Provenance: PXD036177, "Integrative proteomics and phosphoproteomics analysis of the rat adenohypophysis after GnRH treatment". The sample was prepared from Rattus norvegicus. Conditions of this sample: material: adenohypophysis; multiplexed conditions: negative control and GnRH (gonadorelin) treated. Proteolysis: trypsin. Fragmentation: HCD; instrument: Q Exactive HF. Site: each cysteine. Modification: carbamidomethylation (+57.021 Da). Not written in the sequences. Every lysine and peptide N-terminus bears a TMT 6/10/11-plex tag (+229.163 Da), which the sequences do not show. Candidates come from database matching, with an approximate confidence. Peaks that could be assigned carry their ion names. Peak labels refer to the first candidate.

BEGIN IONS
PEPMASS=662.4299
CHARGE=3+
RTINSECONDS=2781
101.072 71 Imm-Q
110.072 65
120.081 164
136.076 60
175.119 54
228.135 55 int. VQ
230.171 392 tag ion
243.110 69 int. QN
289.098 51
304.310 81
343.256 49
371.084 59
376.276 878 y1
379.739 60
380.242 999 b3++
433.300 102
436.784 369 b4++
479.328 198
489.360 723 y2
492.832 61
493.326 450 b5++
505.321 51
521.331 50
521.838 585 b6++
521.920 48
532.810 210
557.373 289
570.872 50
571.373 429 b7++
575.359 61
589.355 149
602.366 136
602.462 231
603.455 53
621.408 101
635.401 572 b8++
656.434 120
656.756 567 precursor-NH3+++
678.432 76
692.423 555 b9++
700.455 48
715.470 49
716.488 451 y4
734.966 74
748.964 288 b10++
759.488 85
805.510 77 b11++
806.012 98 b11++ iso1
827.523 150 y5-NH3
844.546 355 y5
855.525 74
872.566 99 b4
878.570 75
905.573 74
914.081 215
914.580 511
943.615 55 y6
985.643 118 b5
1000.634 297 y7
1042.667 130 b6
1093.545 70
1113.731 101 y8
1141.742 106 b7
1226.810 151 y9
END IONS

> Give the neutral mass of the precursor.
Neutral mass: 1984.268 Da; formula: (m/z − 1.00728) × 3.

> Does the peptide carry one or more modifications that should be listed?
No, none to report.

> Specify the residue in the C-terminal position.
K = lysine.

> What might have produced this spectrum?
GKDLIGVQNLLK (confident, 99%)

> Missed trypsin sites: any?
1, on the C-terminal side of K2.